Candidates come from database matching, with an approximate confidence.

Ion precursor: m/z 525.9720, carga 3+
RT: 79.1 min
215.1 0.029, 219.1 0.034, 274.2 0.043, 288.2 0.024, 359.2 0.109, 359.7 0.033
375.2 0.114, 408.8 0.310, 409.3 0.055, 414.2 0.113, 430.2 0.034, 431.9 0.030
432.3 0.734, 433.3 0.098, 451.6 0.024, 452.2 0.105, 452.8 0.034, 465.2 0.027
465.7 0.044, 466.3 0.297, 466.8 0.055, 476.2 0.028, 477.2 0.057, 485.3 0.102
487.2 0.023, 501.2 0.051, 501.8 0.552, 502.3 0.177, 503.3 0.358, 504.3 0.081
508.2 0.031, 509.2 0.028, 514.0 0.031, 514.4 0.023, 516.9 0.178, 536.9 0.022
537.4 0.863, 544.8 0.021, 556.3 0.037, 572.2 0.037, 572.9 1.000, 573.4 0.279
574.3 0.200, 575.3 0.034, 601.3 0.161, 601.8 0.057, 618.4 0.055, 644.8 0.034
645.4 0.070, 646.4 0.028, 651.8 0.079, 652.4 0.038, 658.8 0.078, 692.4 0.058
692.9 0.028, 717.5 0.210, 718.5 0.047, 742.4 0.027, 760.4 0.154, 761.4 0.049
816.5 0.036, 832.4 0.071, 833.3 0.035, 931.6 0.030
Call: (+304.21)-VVDVVDAAAGTVR 99%
Formula: C62[13C]7H119N17[15N]2O22
Monoisotopic mass: 1574.8953 Da
Mass error: -0.7 ppm
Explained intensity: 72%
Bond coverage: 8 of 12
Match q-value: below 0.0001
Protein: VWFA domain-containing protein (KY5_2810, A0A291Q8F1)
Taxon: Streptomyces formicae
Observed mass: 1574.894 Da
Fragment ions: 274.2 (y2), 375.2 (y3), 432.3 (y4), 645.4 (y7), 760.4 (y8), 430.2 (y9^2+), 618.4 (b3), 717.5 (b4), 359.2 (b4^2+), 816.5 (b5), 408.8 (b5^2+), 931.6 (b6), 466.3 (b6^2+), 501.8 (b7^2+), 572.9 (b9^2+), 601.3 (b10^2+), 651.8 (b11^2+), 414.2 (y4-18), 556.3 (y6-18), 485.3 (b2-18 or y5-18), 503.3 (y5 or b2), 537.4 (y11^2+ or b8^2+), 433.3 (y4 isotope), 646.4 (y7 isotope), 718.5 (b4 isotope), 761.4 (y8 isotope)

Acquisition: The biological source of the sample is Streptomyces formicae. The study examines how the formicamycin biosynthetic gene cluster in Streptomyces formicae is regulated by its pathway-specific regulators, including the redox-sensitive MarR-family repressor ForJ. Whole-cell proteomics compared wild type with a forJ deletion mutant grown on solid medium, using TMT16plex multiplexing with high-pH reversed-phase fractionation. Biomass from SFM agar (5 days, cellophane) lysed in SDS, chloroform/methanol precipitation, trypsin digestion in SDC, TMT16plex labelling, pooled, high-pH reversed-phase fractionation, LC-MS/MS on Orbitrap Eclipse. The proteins had been digested by trypsin. Instrument: Orbitrap Eclipse; fragmentation: CID. MS2 resolution: low (0.5 m/z tolerance).